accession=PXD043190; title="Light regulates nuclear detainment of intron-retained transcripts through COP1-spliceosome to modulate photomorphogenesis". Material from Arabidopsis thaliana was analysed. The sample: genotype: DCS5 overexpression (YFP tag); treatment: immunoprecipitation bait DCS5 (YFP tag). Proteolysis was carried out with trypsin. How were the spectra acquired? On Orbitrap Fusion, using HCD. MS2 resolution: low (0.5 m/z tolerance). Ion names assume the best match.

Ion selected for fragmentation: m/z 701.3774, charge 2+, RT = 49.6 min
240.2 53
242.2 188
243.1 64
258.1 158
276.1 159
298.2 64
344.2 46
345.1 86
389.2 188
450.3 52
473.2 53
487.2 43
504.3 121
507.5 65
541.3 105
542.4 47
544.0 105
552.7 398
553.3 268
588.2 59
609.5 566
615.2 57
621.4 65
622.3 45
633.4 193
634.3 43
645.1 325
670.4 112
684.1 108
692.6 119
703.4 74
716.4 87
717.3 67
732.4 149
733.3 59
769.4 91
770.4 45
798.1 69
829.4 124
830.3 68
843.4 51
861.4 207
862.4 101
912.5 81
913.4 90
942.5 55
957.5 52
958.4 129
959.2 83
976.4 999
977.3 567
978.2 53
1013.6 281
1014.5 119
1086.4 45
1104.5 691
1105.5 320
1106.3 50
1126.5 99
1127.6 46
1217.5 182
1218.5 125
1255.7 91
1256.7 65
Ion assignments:
258.1,y2-H2O
276.1,y2
298.2,b3
389.2,y3
487.2,y4-NH3
504.3,y4
541.3,b5
542.4,b5 iso1
544.0,y9-H2O²⁺
552.7,y9²⁺
609.5,y10²⁺
615.2,y5-H2O
633.4,y5
634.3,y5 iso1
645.1,y11²⁺
670.4,b6
692.6,prec-H2O²⁺
732.4,y6
733.3,y6 iso1
769.4,b7
770.4,b7 iso1
843.4,y7-H2O
861.4,y7
862.4,y7 iso1
958.4,y8-H2O
959.2,y8-H2O iso1
976.4,y8
977.3,y8 iso1
1013.6,b9
1014.5,b9 iso1
1104.5,y9
1105.5,y9 iso1
1126.5,b10
1127.6,b10 iso1
1217.5,y10
1218.5,y10 iso1
1255.7,b11
1256.7,b11 iso1
Possible peptides:
  LAIKDEVEDLEK (99%)
Modifications: none
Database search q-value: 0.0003
Specificity: one end was not made by the enzyme
Residues the ladder does not order: none